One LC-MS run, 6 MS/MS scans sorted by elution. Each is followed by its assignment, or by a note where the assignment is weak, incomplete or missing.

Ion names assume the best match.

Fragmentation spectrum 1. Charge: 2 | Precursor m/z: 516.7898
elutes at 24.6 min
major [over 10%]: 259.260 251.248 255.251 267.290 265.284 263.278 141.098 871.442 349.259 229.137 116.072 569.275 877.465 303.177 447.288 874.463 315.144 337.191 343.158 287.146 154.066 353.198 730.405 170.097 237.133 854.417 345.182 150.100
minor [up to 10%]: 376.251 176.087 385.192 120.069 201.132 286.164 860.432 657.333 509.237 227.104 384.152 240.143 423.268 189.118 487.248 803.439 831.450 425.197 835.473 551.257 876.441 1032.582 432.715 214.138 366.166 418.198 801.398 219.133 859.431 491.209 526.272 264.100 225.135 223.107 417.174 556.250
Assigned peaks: 303.177: y2 +QR, 657.333: y6, 376.251: b1 +[+304.2071]-A, 447.288: b2 +A, 730.405: b5 +PAD
Top candidate: [+304.2071]-AAPADQR
Certainty: strong, 90%
Not ruled out: -
Elemental formula: C37[13C]7H74N12[15N]2O14
Error: -3.3 ppm
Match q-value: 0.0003
Protein: Poly [ADP-ribose] polymerase (Parp3, G3H896)
Position in protein: 36-42
Organism: Cricetulus griseus

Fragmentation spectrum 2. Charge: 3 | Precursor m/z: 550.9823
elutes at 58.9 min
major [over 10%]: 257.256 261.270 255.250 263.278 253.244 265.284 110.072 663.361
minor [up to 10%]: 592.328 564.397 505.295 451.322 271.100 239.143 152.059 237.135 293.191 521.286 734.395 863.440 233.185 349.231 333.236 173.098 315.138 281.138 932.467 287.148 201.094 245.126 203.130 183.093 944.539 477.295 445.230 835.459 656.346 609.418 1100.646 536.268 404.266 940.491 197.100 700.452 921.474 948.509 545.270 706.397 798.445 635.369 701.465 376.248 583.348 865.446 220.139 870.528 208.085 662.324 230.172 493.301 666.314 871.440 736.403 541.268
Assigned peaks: 451.322: y1 +K[+304.2071], 564.397: y2 +L, 701.465: y3 +H, 521.286: b2 +[+304.2071]-SE, 592.328: b3 +A, 663.361: b4 +A, 734.395: b5 +A, 863.440: b6 +E, 932.467: b7-H2O, 493.301: a2, 635.369: a4, 110.072: imm(H)
Top candidate: [+304.2071]-SEAAAESHLK[+304.2071]
Certainty: strong, 90%
Not ruled out: -
Elemental formula: C59[13C]14H121N15[15N]4O23
Error: +1.0 ppm
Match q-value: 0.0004

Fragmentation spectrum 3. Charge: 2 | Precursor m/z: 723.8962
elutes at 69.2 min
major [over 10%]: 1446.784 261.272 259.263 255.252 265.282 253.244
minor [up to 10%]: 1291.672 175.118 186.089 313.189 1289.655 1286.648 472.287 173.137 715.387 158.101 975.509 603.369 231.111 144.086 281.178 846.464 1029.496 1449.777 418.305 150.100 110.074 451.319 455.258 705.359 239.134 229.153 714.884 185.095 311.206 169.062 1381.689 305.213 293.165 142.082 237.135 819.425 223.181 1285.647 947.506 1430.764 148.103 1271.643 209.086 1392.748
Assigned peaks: 175.118: y1 +R, 472.287: y4 +PSI, 715.387: y6 +NE, 1029.496: y9 +GQE, 418.305: b1 +[+304.2071]-I, 603.369: b3 +GQ, 846.464: b5 +EN, 975.509: b6 +E, 455.258: y4-NH3, 947.506: a6, 714.884: precursor-H2O^2, 1446.784: precursor, 305.213: whole tag
Top candidate: [+304.2071]-IGQENEPSIR
Certainty: strong, 90%
Not ruled out: -
Elemental formula: C55[13C]7H104N16[15N]2O21
Error: -1.4 ppm
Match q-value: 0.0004
Protein: Alpha/beta-tubulin-N-acetyltransferase 9 (Nat9, A0A9J7JY19)
Position in protein: 177-186
Organism: Cricetulus griseus

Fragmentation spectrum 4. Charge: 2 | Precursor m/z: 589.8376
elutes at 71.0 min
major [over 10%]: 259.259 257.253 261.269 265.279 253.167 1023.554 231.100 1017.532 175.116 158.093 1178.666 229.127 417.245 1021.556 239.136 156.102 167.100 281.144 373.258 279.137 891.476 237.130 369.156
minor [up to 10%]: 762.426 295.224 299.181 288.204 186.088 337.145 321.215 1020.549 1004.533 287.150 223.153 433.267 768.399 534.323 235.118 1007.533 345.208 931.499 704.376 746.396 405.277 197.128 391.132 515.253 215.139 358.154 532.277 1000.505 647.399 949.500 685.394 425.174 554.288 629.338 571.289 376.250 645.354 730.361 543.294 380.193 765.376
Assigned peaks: 175.116: y1 +R, 288.204: y2 +L, 417.245: y3 +E, 532.277: y4 +D, 645.354: y5 +L, 746.396: y6 +T, 433.267: b1 +[+304.2071]-Q, 534.323: b2 +T, 647.399: b3 +L, 762.426: b4 +D, 891.476: b5 +E, 158.093: y1-NH3, 515.253: y4-NH3, 405.277: a1, 1178.666: precursor
Top candidate: [+304.2071]-QTLDELR
Certainty: weak, 45%
Not ruled out: [+304.2071]-QTLDEIR [weak, 45%]

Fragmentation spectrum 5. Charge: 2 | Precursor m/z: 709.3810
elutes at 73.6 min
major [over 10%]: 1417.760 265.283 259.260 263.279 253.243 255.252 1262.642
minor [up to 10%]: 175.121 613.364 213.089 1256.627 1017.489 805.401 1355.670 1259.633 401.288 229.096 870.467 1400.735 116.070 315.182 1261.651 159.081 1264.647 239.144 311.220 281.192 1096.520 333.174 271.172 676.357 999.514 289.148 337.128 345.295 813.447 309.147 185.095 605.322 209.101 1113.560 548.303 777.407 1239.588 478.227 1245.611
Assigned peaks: 175.121: y1 +R, 401.288: y3 +LI, 613.364: y5 +PD, 813.447: y7 +AE, 870.467: y8 +G, 999.514: y9 +E, 548.303: b2 +[+304.2071]-NE, 605.322: b3 +G, 676.357: b4 +A, 805.401: b5 +E, 1017.489: b7 +PD, 271.172: y2-NH3, 777.407: a5, 1417.760: precursor
Top candidate: [+304.2071]-NEGAEPDLIR
Certainty: strong, 90%
Not ruled out: -
Elemental formula: C54[13C]7H101N15[15N]2O21
Error: -4.2 ppm
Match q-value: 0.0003

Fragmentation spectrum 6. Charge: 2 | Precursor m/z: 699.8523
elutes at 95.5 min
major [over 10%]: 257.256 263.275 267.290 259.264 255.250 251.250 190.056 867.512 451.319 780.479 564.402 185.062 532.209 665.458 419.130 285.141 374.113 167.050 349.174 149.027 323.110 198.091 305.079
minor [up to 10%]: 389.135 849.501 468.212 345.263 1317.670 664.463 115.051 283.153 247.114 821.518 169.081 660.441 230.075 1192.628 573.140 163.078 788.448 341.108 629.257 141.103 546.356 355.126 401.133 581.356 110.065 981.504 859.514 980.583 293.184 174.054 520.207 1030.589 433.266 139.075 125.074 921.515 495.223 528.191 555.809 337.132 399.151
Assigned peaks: 451.319: y1 +K[+304.2071], 564.402: y2 +L, 665.458: y3 +T, 780.479: y4 +D, 867.512: y5 +S, 980.583: y6 +L, 190.056: b1 +[+42.0106]-M[+15.9949], 305.079: b2 +D, 419.130: b3 +N, 532.209: b4 +L, 849.501: y5-H2O, 1192.628: y8-NH3, 355.126: b3-CH4SO, 468.212: b4-CH4SO
Top candidate: [+42.0106]-M[+15.9949]DNLSDTLK[+304.2071]
Certainty: strong, 90%
Not ruled out: -
Elemental formula: C52[13C]7H100N12[15N]2O22S
Error: -9.5 ppm
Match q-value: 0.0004
Protein: Rap1 GTPase-GDP dissociation stimulator 1 (Rap1gds1, A0A8C2MET5)
Position in protein: 1-9
Organism: Cricetulus griseus

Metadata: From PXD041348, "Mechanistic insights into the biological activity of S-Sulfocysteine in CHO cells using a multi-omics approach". The sample was obtained from Cricetulus griseus. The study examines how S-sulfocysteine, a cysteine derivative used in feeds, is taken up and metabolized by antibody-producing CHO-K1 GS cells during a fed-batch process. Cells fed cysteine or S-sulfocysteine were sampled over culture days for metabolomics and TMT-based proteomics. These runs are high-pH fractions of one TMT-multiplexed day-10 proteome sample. Cell pellets lysed in RIPA, reduced/alkylated, on-bead trypsin digestion (KingFisher), TMTpro 16plex labeling, mixed, high-pH reversed-phase fractionation; nanoLC on Aurora C18 column with timsTOF Pro in DDA-PASEF positive mode. The sample: run type: fraction series; strain: CHO-K1 GS; material: cells; extract: tryptic peptides, high pH reversed-phase fraction; fraction: fraction 1. Proteins were cut into peptides with trypsin. The spectra were recorded on timsTOF Pro.